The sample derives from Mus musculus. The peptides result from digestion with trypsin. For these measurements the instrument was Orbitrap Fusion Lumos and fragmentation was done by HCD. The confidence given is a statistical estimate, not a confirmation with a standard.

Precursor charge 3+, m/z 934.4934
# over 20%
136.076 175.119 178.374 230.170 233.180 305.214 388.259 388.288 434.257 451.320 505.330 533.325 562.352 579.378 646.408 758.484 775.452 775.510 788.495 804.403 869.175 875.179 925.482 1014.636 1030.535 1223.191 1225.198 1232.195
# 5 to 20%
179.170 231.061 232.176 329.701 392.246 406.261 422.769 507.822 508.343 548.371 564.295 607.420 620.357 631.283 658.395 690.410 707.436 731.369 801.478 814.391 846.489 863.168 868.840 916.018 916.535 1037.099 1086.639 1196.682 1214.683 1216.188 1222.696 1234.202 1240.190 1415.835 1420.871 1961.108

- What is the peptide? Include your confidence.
  [+304.2071]-EVIEAS[+79.9663]DK[+304.2071]EGLS[+79.9663]PAK[+304.2071]R
Probability: 99%
Lower-ranked matches: none in contention

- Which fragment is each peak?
  y1 (175.119), cleaved tag (305.214), y4(2+) (388.259), a1 (406.261), y5-98(2+) (422.769), b1 (434.257), a2 (505.330), y7-98(2+) (507.822), b2 (533.325), y2 (607.420), b3 (646.408), y4-17 (758.484), b4 (775.452), y4 (775.510), y9-98(2+) (788.495), b5 (846.489), y5-17 (925.482), y7-98 (1014.636), b7-98 (1030.535)